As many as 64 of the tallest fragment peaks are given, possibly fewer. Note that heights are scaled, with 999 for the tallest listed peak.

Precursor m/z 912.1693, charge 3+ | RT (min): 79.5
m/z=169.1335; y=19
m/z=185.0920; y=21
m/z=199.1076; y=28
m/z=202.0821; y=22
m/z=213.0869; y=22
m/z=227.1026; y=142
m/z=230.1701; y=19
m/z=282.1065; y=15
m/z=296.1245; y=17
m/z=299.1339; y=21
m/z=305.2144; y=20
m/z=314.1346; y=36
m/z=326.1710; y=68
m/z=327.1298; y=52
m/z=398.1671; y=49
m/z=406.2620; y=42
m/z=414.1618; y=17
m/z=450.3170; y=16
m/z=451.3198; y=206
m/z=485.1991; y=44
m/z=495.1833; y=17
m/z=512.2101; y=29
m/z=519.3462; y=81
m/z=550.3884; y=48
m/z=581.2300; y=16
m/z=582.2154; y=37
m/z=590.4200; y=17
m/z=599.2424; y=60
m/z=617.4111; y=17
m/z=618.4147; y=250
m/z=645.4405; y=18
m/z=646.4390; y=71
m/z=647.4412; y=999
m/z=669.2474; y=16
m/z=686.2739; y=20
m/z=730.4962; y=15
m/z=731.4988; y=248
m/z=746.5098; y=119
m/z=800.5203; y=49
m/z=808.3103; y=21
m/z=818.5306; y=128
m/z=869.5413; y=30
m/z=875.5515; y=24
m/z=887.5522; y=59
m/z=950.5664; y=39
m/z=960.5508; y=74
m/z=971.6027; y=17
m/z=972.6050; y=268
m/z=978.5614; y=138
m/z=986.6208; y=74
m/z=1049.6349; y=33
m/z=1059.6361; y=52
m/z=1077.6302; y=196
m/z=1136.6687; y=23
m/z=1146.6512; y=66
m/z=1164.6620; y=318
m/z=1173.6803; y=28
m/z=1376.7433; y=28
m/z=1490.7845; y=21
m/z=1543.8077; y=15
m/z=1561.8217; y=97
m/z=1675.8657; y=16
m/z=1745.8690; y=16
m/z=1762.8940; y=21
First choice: (+304.21)-TLVLSC(+57.02)VSPDNANSPEVPVK(+304.21)
How sure: very strong
Elemental formula: C107[13C]14H202N26[15N]4O38S; Error: -0.3 ppm; Backbone bonds with an ion: 18 of 19; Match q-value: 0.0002; Neutral mass: 2733.486 Da
Matched peaks:
m/z=169.1335; y=19; ann=unknown
m/z=185.0920; y=21; ann=internal SP
m/z=199.1076; y=28; ann=internal PE-CO
m/z=202.0821; y=22; ann=internal NS
m/z=213.0869; y=22; ann=internal PD
m/z=227.1026; y=142; ann=internal PE
m/z=230.1701; y=19; ann=unknown
m/z=282.1065; y=15; ann=unknown
m/z=296.1245; y=17; ann=internal SPE-H2O
m/z=299.1339; y=21; ann=internal NSP
m/z=305.2144; y=20; ann=cleaved tag
m/z=314.1346; y=36; ann=internal SPE
m/z=326.1710; y=68; ann=internal PEV
m/z=327.1298; y=52; ann=internal PDN
m/z=398.1671; y=49; ann=internal PDNA
m/z=406.2620; y=42; ann=b1
m/z=414.1618; y=17; ann=internal SPDN
m/z=450.3170; y=16; ann=unknown
m/z=451.3198; y=206; ann=y1
m/z=485.1991; y=44; ann=unknown
m/z=495.1833; y=17; ann=unknown
m/z=512.2101; y=29; ann=internal PDNAN
m/z=519.3462; y=81; ann=b2
m/z=550.3884; y=48; ann=y2
m/z=581.2300; y=16; ann=unknown
m/z=582.2154; y=37; ann=unknown
m/z=590.4200; y=17; ann=a3
m/z=599.2424; y=60; ann=internal PDNANS
m/z=617.4111; y=17; ann=unknown
m/z=618.4147; y=250; ann=b3
m/z=645.4405; y=18; ann=unknown
m/z=646.4390; y=71; ann=unknown
m/z=647.4412; y=999; ann=y3
m/z=669.2474; y=16; ann=unknown
m/z=686.2739; y=20; ann=unknown
m/z=730.4962; y=15; ann=unknown
m/z=731.4988; y=248; ann=b4
m/z=746.5098; y=119; ann=y4
m/z=800.5203; y=49; ann=b5-H2O
m/z=808.3103; y=21; ann=unknown
m/z=818.5306; y=128; ann=b5
m/z=869.5413; y=30; ann=unknown
m/z=875.5515; y=24; ann=y5
m/z=887.5522; y=59; ann=unknown
m/z=950.5664; y=39; ann=a6
m/z=960.5508; y=74; ann=b6-H2O
m/z=971.6027; y=17; ann=unknown
m/z=972.6050; y=268; ann=y6
m/z=978.5614; y=138; ann=b6
m/z=986.6208; y=74; ann=unknown
m/z=1049.6349; y=33; ann=a7
m/z=1059.6361; y=52; ann=y7
m/z=1077.6302; y=196; ann=b7
m/z=1136.6687; y=23; ann=a8
m/z=1146.6512; y=66; ann=b8-H2O
m/z=1164.6620; y=318; ann=b8
m/z=1173.6803; y=28; ann=y8
m/z=1376.7433; y=28; ann=b10
m/z=1490.7845; y=21; ann=b11
m/z=1543.8077; y=15; ann=b12-H2O
m/z=1561.8217; y=97; ann=b12
m/z=1675.8657; y=16; ann=b13
m/z=1745.8690; y=16; ann=b14-NH3
m/z=1762.8940; y=21; ann=b14

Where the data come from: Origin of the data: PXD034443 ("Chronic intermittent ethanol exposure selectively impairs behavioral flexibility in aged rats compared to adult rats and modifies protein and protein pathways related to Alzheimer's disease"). The specimen is from Rattus norvegicus. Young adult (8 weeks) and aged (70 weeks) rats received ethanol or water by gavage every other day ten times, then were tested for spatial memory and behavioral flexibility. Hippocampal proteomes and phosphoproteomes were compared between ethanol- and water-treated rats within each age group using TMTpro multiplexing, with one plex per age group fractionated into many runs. Recorded for this sample: material: hippocampus; time: aged (70 weeks old at start); tmt mix: ethanol gavage and water gavage rats; fraction: 6. Peptides were generated by digestion with trypsin. Instrument used: Q Exactive HF.